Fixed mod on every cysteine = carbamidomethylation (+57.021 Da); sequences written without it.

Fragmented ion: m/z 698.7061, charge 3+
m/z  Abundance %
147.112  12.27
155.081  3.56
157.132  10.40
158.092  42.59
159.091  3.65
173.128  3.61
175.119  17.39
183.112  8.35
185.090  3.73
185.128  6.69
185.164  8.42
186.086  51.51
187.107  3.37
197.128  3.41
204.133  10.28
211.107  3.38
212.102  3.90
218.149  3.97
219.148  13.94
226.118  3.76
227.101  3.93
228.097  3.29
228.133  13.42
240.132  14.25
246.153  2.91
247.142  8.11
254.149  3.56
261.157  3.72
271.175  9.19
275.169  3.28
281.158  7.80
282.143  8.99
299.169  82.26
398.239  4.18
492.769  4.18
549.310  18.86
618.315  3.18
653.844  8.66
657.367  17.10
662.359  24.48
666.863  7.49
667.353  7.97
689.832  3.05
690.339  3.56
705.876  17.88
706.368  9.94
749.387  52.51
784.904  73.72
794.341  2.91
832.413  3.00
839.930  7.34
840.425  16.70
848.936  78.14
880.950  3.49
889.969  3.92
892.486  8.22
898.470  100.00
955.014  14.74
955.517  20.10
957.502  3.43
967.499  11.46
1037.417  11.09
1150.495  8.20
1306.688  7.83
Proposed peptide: none found
Precursor neutral mass: 2093.096 Da

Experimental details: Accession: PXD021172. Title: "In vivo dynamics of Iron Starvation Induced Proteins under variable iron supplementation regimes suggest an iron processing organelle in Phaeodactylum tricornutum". Species sampled: Phaeodactylum tricornutum. Peptides were produced with trypsin as the protease. Tandem mass spectra were obtained on Q Exactive Plus.